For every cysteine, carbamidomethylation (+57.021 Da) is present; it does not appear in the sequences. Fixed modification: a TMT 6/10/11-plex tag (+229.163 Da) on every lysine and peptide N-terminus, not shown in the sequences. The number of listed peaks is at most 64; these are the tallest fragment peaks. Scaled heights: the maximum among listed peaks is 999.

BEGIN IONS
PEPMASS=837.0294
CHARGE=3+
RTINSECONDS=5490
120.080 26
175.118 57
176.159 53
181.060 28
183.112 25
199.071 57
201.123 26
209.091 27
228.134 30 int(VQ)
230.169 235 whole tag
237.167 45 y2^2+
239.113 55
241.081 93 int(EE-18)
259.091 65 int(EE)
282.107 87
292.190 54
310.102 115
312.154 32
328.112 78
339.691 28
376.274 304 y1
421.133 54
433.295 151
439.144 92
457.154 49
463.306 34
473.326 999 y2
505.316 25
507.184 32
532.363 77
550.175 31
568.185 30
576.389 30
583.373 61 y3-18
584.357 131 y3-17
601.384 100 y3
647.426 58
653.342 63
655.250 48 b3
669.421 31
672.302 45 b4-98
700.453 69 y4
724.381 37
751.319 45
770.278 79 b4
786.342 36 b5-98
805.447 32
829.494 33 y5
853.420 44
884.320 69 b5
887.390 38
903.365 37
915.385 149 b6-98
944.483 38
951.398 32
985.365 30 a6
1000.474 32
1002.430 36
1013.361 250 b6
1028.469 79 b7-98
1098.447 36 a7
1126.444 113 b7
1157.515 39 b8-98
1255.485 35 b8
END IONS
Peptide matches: {"S[+79.9663]EEDNEIES[+79.9663]EEEVQPK": 0.99}
Cleavages seen: 11 of 15
Organism: Homo sapiens

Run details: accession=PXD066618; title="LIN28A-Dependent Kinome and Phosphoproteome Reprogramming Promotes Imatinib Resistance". The material is from Homo sapiens. Sample details: material: cells; medium: IMDM with GlutaMAX and 10% fetal bovine serum; extract: pSer/pThr phosphopeptides (Ti4+-IMAC). Digestion was done with trypsin. Run on Q Exactive Plus, fragmented with HCD.